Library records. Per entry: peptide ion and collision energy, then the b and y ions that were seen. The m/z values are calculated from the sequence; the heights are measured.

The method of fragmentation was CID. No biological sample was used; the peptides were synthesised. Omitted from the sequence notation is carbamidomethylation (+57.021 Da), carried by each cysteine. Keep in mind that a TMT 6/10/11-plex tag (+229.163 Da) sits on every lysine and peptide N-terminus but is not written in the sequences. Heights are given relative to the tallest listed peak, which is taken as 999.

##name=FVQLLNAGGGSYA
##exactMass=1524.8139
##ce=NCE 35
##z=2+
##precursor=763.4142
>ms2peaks
MZ:253.118 | rel:100 | label:y2
MZ:340.150 | rel:50 | label:y3
MZ:377.239 | rel:150 | label:b1
MZ:454.193 | rel:50 | label:y5
MZ:476.307 | rel:150 | label:b2
MZ:511.215 | rel:300 | label:y6
MZ:582.252 | rel:300 | label:y7
MZ:604.366 | rel:650 | label:b3
MZ:696.295 | rel:850 | label:y8
MZ:717.450 | rel:350 | label:b4
MZ:809.379 | rel:150 | label:y9
MZ:830.534 | rel:999 | label:b5
MZ:922.463 | rel:100 | label:y10
MZ:944.577 | rel:500 | label:b6
MZ:1015.614 | rel:700 | label:b7
MZ:1050.521 | rel:100 | label:y11
MZ:1072.635 | rel:200 | label:b8
MZ:1129.657 | rel:200 | label:b9
MZ:1186.678 | rel:150 | label:b10
MZ:1273.710 | rel:300 | label:b11
END

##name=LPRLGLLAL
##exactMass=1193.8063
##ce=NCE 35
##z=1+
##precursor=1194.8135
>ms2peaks
MZ:343.254 | rel:130 | label:b1
MZ:440.307 | rel:50 | label:b2
MZ:596.408 | rel:240 | label:b3
MZ:599.413 | rel:20 | label:y6
MZ:709.492 | rel:50 | label:b4
MZ:755.514 | rel:40 | label:y7
MZ:766.514 | rel:100 | label:b5
MZ:852.567 | rel:999 | label:y8
MZ:879.598 | rel:180 | label:b6
MZ:992.682 | rel:400 | label:b7
MZ:1063.719 | rel:889 | label:b8
END

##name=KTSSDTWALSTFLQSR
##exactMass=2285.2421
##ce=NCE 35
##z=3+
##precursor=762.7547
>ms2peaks
MZ:262.151 | rel:10 | label:y2
MZ:294.218 | rel:10 | label:b1^2
MZ:344.742 | rel:20 | label:b2^2
MZ:376.208 | rel:70 | label:y6^2
MZ:388.258 | rel:40 | label:b3^2
MZ:390.210 | rel:30 | label:y3
MZ:431.774 | rel:60 | label:b4^2
MZ:476.267 | rel:10 | label:y8^2
MZ:489.287 | rel:749 | label:b5^2
MZ:503.294 | rel:90 | label:y4
MZ:539.811 | rel:220 | label:b6^2
MZ:587.428 | rel:30 | label:b1
MZ:604.825 | rel:30 | label:y10^2
MZ:632.851 | rel:539 | label:b7^2
MZ:650.362 | rel:150 | label:y5
MZ:655.349 | rel:20 | label:y11^2
MZ:668.369 | rel:999 | label:b8^2
MZ:688.476 | rel:30 | label:b2
MZ:712.862 | rel:30 | label:y12^2
MZ:724.911 | rel:410 | label:b9^2
MZ:751.410 | rel:200 | label:y6
MZ:768.427 | rel:50 | label:b10^2
MZ:775.508 | rel:20 | label:b3
MZ:818.951 | rel:30 | label:b11^2
MZ:838.442 | rel:519 | label:y7
MZ:862.540 | rel:20 | label:b4
MZ:892.485 | rel:50 | label:b12^2
MZ:949.027 | rel:60 | label:b13^2
MZ:951.526 | rel:350 | label:y8
MZ:977.567 | rel:340 | label:b5
MZ:1013.057 | rel:30 | label:b14^2
MZ:1022.563 | rel:260 | label:y9
MZ:1056.573 | rel:80 | label:b15^2
MZ:1078.615 | rel:70 | label:b6
MZ:1208.642 | rel:60 | label:y10
MZ:1264.694 | rel:10 | label:b7
MZ:1309.690 | rel:180 | label:y11
MZ:1335.731 | rel:20 | label:b8
END

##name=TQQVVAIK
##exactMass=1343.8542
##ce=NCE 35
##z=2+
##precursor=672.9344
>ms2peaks
MZ:330.236 | rel:10 | label:y4^2
MZ:331.218 | rel:210 | label:b1
MZ:376.276 | rel:899 | label:y1
MZ:443.800 | rel:20 | label:y6^2
MZ:459.276 | rel:240 | label:b2
MZ:489.360 | rel:380 | label:y2
MZ:507.829 | rel:10 | label:y7^2
MZ:560.397 | rel:739 | label:y3
MZ:587.335 | rel:629 | label:b3
MZ:659.465 | rel:999 | label:y4
MZ:686.403 | rel:629 | label:b4
MZ:758.534 | rel:390 | label:y5
MZ:785.472 | rel:549 | label:b5
MZ:856.509 | rel:559 | label:b6
MZ:886.592 | rel:250 | label:y6
MZ:969.593 | rel:559 | label:b7
MZ:1014.651 | rel:280 | label:y7
END